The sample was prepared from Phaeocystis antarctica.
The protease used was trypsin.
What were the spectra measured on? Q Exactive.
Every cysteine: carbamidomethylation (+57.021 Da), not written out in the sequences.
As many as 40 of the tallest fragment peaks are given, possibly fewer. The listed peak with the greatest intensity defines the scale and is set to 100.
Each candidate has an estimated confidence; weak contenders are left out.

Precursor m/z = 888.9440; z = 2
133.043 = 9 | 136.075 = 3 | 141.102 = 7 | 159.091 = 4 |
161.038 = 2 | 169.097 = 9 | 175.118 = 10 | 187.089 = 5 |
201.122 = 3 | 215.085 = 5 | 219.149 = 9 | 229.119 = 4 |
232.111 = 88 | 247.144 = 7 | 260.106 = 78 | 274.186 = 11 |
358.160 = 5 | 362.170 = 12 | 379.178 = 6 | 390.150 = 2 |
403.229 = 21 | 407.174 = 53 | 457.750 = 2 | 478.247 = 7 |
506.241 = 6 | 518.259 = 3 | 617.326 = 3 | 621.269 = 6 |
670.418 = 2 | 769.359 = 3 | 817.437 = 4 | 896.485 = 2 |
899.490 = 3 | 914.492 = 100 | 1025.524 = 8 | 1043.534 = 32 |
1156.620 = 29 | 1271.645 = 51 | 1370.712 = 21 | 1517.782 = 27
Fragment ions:
- 175.118: y1
- 274.186: y2
- 403.229: y3
- 518.259: y4
- 617.326: y5
- 817.437: y7
- 914.492: y8
- 457.750: y8(2+)
- 1043.534: y9
- 1156.620: y10
- 1271.645: y11
- 1370.712: y12
- 1517.782: y13
- 260.106: b2
- 407.174: b3
- 506.241: b4
- 621.269: b5
- 896.485: y8-18
- 1025.524: y9-18
- 133.043: a1
- 232.111: a2
- 379.178: a3
- 478.247: a4
- 201.122: internal TV
- 219.149: internal VF-28
- 229.119: internal DL
- 247.144: internal VF
- 358.160: internal DLE
- 362.170: internal FVD
Best match: CVFVDLEPTVVDEVR
Conf.: almost certain, 99%
Other possibilities: none close
Modifications: only the fixed ones
Molecular formula: C78H125N19O26S
Theoretical neutral mass: 1775.8764 Da
Error: -1.7 ppm
Share of listed intensity explained: 93%
Backbone bonds with an ion: 12 of 14
Protein match: Tubulin alpha chain (PANT1444_LOCUS2143, A0A7S0E048)
Location: 65-79
Precursor neutral mass: 1775.873 Da
Order not fixed by the main ion series: C1-V2, T9-V10